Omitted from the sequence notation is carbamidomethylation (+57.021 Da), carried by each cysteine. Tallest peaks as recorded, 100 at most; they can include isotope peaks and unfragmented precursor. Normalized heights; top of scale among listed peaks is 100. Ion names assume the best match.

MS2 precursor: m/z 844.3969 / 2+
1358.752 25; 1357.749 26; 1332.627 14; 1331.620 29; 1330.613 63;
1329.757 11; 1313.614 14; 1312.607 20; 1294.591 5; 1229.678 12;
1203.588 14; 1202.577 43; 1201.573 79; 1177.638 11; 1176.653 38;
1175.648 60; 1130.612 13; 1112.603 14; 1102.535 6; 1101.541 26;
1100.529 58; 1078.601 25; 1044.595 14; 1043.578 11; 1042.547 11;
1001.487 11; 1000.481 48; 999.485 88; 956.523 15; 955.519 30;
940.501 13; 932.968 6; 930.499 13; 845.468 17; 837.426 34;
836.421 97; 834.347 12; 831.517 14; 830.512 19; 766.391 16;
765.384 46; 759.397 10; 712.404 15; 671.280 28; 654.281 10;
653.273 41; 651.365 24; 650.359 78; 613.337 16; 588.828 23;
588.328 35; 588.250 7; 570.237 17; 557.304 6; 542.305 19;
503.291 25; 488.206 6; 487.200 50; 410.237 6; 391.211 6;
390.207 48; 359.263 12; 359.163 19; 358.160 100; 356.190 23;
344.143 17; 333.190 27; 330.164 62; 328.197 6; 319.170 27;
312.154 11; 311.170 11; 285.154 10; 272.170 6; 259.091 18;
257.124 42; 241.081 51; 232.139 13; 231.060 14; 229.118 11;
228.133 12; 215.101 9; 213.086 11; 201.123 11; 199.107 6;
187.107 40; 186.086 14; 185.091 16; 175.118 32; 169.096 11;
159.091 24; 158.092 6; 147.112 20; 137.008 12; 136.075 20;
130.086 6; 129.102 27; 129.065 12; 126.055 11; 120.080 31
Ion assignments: 175.118 y1; 232.139 y2; 319.170 y3; 390.207 y4; 503.291 y5; 650.359 y6; 765.384 y7; 836.421 y8; 999.485 y9; 1100.529 y10; 1201.573 y11; 1330.613 y12; 259.091 b2; 358.160 b3; 487.200 b4; 588.250 b5; 158.092 y1-NH3; 1312.607 y12-H2O; 241.081 b2-H2O; 570.237 b5-H2O; 671.280 b6-H2O; 834.347 b7-H2O; 330.164 a3; 187.107 int DV-CO; 201.123 int VE-CO; 215.101 int DV; 229.118 int VE; 344.143 int DVE; 120.080 imm(F); 136.075 imm(Y); 359.163 b3 isotope; 391.211 y4 isotope; 488.206 b4 isotope; 651.365 y6 isotope; 766.391 y7 isotope; 837.426 y8 isotope; 1000.481 y9 isotope; 1001.487 y9 2nd isotope; 1101.541 y10 isotope; 1102.535 y10 2nd isotope; 1202.577 y11 isotope; 1203.588 y11 2nd isotope; 1313.614 y12-H2O isotope; 1331.620 y12 isotope; 1332.627 y12 2nd isotope
Proposed peptide: [Acetyl]-TDVETTYADFIASGR 0.99
Modified residues: acetylation on the N-terminus
Monoisotopic mass: 1686.7737 Da
Precursor mass error: +3.3 ppm
Measured neutral mass: 1686.779 Da
Probable co-eluting peptide: AGQVVTIWAAGAGATHSPPTDLVWK (3+), giving 129.065 b2; 147.112 y1; 257.124 b3; 333.190 y2; 356.190 b4; 955.519 y8; 1042.547 y9

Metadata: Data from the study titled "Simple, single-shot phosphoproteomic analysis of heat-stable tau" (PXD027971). The study's record names Macaca mulatta and Rattus norvegicus. Sample details: material: dorsolateral prefrontal cortex; time: 15.5 years of age; age group: young; extract: heat-stable fraction, total lysate (unenriched). The enzyme used for digestion was trypsin. The instrument in this experiment was Q Exactive.